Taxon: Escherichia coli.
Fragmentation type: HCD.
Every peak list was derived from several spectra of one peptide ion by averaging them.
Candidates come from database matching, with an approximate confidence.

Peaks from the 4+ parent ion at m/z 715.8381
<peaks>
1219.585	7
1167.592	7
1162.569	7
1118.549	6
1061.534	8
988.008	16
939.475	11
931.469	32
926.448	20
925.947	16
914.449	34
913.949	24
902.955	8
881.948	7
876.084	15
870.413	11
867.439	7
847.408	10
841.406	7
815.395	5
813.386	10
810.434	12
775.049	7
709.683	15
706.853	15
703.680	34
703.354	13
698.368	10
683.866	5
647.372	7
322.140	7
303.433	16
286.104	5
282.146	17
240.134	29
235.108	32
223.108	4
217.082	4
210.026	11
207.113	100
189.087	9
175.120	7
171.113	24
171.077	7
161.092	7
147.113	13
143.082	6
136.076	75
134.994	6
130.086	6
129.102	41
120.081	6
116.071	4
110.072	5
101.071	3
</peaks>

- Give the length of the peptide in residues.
  Its length is 26 residues.

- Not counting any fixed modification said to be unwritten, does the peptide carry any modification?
  Yes. To report: oxidation on M8.

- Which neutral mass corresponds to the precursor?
  A neutral mass of 2859.323 Da follows from (m/z − 1.00728) × 4.

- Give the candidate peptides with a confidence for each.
  AYSTDSNM[Oxidation]LGATHEAKDLEYLNSSVK [99%]

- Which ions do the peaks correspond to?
  147.113 y1 | 647.372 y6 | 810.434 y7 | 939.475 y8 | 1167.592 y10 | 683.866 y12++ | 867.439 y15++ | 902.955 y16++ | 931.469 y17++ | 988.008 y18++ | 1061.534 y19++ | 1118.549 y20++ | 775.049 y21+++ | 1219.585 y22++ | 813.386 y22+++ | 876.084 y24+++ | 235.108 b2 | 322.140 b3 | 129.102 y1-H2O | 130.086 y1-NH3 | 207.113 a2 | 161.092 ST-CO internal | 171.077 ST-H2O internal | 171.113 LG internal | 189.087 ST internal | 217.082 TD internal | 110.072 imm H | 136.076 imm Y